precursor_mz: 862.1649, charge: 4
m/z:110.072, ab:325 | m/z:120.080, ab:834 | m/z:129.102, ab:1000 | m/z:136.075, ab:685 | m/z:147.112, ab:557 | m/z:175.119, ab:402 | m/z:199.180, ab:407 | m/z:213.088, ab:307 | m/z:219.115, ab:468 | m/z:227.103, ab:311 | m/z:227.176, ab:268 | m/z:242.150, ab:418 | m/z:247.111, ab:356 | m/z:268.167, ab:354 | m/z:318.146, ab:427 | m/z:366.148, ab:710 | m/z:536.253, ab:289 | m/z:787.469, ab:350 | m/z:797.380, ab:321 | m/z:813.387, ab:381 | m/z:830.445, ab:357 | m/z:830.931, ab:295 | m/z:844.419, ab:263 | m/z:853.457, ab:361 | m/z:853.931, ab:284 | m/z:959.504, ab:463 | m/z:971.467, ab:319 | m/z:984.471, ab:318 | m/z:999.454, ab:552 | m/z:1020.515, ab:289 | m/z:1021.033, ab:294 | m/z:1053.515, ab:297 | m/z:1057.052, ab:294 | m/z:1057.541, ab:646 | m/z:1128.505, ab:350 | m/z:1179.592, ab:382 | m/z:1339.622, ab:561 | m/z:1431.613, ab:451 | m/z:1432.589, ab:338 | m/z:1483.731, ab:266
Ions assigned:
ion	m/z
y1	147.112
y7	813.387
y9	999.454
y10	1128.505
y13	1431.613
y20^2	1057.541
b2	219.115
b3	366.148
b5	536.253
y1-18	129.102
y19-17^2	1020.515
int VAP	268.167
imm H	110.072
imm F	120.080
Best hit: FAM(ox)VAPDVQIEDGKGTILISSEEGETEANNHK - highly likely
Modified residues: oxidation on M3
Formula: C146H233N39O55S
Theoretical neutral mass: 3444.6355 Da
Precursor error: -1.4 ppm
Explained intensity: 44%
Bond coverage: 9 of 31
Protein: SUMO-activating enzyme subunit 2 (UBA2, Q9UBT2)
Residues: 473-504
Species: Homo sapiens
Order not fixed by the main ion series: F1-A2, V4-A5, P6-D12, G13-I19, S20-E22, G24-E25, T26-H31

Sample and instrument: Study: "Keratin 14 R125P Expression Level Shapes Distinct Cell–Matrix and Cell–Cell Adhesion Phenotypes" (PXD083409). Organism(s): Homo sapiens. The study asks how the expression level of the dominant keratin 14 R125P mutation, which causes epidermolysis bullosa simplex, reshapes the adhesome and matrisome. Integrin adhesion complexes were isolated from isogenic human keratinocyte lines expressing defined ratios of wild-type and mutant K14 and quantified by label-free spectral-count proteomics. The sample: material: integrin adhesion complexes from keratinocytes; time: 72 h culture; extract: DTBP-crosslinked integrin adhesion complex isolation, in-gel trypsin digestion. The proteins underwent trypsin digestion. Recorded on Q Exactive HF.